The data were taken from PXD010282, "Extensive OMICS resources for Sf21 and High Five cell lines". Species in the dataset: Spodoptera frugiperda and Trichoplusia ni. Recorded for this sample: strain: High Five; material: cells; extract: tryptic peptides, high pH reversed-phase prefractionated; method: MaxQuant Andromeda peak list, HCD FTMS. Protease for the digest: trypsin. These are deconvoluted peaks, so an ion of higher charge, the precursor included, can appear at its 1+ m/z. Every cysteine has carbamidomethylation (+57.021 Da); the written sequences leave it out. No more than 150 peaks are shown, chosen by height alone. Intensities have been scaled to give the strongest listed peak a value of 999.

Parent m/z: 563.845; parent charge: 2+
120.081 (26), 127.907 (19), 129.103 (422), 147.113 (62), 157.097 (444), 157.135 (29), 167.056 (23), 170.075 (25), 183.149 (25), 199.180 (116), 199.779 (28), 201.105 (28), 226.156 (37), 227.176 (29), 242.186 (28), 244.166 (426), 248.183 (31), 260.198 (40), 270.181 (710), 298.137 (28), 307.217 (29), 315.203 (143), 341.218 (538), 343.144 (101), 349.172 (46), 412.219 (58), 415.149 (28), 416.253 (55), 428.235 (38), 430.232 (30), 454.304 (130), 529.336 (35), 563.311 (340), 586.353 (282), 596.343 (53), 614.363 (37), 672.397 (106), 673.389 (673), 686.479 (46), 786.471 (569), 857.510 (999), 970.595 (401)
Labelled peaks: [(147.113, "y1"), (244.166, "y2"), (315.203, "y3"), (416.253, "y4"), (529.336, "y5"), (586.353, "y6"), (673.389, "y7"), (786.471, "y8"), (857.510, "y9"), (970.595, "y10"), (157.097, "b1"), (270.181, "b2"), (341.218, "b3"), (454.304, "b4"), (226.156, "y2-H2O"), (129.103, "a1"), (242.186, "a2")]
Suggested sequence: [Carbamyl]-IIALSGITAPK
Confidence: 90%
Could also be: none in contention
Elemental formula: C51H91N13O15; Intensity explained: 81%; Bond coverage: 10 of 10; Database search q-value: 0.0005; Organism: Trichoplusia ni; Neutral mass: 1125.675 Da